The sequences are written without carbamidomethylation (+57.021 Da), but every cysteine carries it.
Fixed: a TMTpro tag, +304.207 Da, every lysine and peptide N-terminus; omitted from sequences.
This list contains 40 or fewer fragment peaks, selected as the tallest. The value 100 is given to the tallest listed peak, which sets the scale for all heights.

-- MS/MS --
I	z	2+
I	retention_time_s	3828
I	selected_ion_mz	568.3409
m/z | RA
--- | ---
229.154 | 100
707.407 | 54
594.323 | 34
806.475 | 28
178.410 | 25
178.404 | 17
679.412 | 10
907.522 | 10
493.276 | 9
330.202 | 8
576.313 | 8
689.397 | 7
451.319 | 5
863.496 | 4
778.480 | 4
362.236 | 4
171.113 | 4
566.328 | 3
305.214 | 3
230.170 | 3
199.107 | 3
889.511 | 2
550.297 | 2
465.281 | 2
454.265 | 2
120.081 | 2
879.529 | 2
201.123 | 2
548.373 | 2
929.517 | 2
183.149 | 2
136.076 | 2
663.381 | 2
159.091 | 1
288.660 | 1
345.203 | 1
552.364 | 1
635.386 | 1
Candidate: GMTLVTPL, firm, 99%
Modifications: only the fixed ones; Mass error: +2.6 ppm; Intensity explained: 80%; Cleavages seen: 6 of 7; From protein: ATP-dependent RNA helicase A (DHX9, Q08211); Position in protein: 1058-1065; Neutral mass: 1134.667 Da; Cleavage: one end was not made by the enzyme; Residues whose order the peaks leave open: P7-L8
Explained peaks:
TP-28 internal 171.113
TP internal 199.107
VT internal 201.123
y2 229.154
tag ion 305.214
y3 330.202
b1 362.236
a2 465.281
b2 493.276
a3 566.328
b3-18 576.313
b3 594.323
a4 679.412
b4-18 689.397
b4 707.407
a5 778.480
b5 806.475
a6 879.529
b6-18 889.511
b6 907.522

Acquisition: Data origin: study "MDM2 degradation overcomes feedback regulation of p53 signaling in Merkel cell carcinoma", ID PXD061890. The sample analysed here came from Homo sapiens. Proteins were cut into peptides with trypsin. Instrument: Orbitrap Fusion Lumos; fragmentation: HCD.